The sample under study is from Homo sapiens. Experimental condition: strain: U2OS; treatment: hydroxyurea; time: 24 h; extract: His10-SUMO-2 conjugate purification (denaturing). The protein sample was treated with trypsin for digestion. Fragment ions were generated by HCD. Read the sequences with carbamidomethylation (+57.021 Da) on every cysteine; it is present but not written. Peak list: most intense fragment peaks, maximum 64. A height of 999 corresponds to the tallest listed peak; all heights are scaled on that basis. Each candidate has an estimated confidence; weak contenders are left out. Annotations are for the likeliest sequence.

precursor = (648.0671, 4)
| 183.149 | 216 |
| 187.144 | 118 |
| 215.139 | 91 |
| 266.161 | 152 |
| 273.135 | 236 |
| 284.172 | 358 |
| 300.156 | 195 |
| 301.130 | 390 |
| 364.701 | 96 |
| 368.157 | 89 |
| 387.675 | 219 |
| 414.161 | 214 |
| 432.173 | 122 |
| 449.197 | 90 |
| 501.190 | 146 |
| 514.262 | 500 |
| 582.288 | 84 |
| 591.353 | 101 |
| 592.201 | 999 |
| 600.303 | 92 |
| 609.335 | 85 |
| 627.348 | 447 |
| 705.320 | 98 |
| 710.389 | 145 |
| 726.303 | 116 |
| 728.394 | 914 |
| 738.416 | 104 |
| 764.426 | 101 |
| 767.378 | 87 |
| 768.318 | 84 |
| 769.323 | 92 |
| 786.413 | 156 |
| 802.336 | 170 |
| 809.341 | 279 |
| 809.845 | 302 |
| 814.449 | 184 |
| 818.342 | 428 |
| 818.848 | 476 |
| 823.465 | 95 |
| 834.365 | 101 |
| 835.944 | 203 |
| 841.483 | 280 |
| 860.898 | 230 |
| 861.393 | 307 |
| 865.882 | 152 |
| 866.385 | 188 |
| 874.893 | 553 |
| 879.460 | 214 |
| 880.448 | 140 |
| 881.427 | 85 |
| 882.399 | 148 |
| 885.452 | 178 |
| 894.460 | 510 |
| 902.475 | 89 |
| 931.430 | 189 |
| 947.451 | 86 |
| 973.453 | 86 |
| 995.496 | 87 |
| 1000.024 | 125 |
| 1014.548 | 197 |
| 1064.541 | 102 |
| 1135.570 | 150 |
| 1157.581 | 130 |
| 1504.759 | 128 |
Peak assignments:
* 187.144 = internal-LT-CO
* 215.139 = internal-LT
* 266.161 = y(2)-H2O
* 273.135 = a(2)
* 284.172 = y(2)
* 301.130 = b(2)
* 364.701 = y(6)++
* 368.157 = internal-TEH
* 414.161 = b(3)-H2O
* 432.173 = b(3)
* 501.190 = b(8)-H2O++
* 514.262 = y(4)
* 592.201 = b(4)
* 609.335 = y(5)-H2O
* 627.348 = y(5)
* 710.389 = y(6)-H2O
* 726.303 = b(11)++
* 728.394 = y(6)
* 802.336 = b(6)
* 809.341 = b(13)-H2O++
* 809.845 = b(13)-NH3++
* 814.449 = y(14)++
* 818.342 = b(13)++
* 818.848 = b(13)++ 13C
* 823.465 = y(7)-H2O
* 841.483 = y(7)
* 865.882 = b(14)-H2O++
* 866.385 = b(14)-NH3++
* 874.893 = b(14)++
* 885.452 = y(15)-H2O++
* 894.460 = y(15)++
* 931.430 = b(15)++
* 973.453 = b(16)-NH3++
Proposed sequence: HYMCPICGERFPSLLTLTEHK [99%]
Modifications: only the fixed ones; Formula: C114H177N31O32S3; Calculated monoisotopic mass: 2588.2338 Da; Precursor mass error: +2.1 ppm; Neutral mass: 2588.239 Da; Order taken from the database: H1-Y2, P5-I6, G8-F11, P12-S13, T18-E19, H20-K21